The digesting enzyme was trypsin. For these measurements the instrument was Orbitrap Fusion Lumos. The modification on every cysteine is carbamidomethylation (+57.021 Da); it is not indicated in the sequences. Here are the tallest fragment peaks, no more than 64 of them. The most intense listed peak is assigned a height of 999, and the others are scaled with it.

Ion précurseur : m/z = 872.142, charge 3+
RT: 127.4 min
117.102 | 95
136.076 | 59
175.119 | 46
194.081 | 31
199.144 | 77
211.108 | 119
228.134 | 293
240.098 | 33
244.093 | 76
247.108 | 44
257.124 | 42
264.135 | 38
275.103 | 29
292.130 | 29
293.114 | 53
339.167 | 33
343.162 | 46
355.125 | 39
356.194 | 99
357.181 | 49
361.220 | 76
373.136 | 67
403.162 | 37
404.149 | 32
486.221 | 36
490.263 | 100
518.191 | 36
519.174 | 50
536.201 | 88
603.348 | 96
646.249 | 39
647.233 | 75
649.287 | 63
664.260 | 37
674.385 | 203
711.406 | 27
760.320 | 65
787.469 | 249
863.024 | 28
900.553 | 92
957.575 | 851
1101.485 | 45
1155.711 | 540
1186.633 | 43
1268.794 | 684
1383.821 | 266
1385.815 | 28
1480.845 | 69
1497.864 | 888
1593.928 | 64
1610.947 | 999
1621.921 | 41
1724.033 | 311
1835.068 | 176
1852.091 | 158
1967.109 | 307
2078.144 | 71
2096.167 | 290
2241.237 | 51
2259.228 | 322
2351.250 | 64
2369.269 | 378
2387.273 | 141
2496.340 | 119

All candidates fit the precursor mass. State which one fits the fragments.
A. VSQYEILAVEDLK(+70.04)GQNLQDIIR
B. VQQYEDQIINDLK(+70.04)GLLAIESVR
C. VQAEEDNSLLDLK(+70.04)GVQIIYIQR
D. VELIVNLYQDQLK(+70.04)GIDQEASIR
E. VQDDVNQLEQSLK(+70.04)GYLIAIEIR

Choose B, VQQYEDQIINDLK(+70.04)GLLAIESVR. Series b and y, matched ions: 1 for A, 21 for B, 3 for C, 2 for D and 5 for E.

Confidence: fairly high
Marked peaks:
ion	m/z
imm(Y)	136.076
y1+	175.119
b2-NH3+	211.108
b2+	228.134
internal-DQ	244.093
internal-QQ	257.124
internal-QY-CO	264.135
internal-YE-H2O	275.103
internal-QY	292.130
internal-YE	293.114
b3-NH3+	339.167
internal-IND	343.162
internal-EDQ-H2O	355.125
b3+	356.194
y3+	361.220
internal-EDQ	373.136
internal-EDQI	486.221
y4+	490.263
internal-QYED	536.201
y5+	603.348
y6+	674.385
y7+	787.469
y8+	900.553
y9+	957.575
y10+	1155.711
y11+	1268.794
y12+	1383.821
y13-NH3+	1480.845
y13+	1497.864
y14-NH3+	1593.928
y14+	1610.947
y15+	1724.033
y16-NH3+	1835.068
y16+	1852.091
y17+	1967.109
y18-H2O+	2078.144
y18+	2096.167
y19+	2259.228
y20-H2O+	2369.269
y20+	2387.273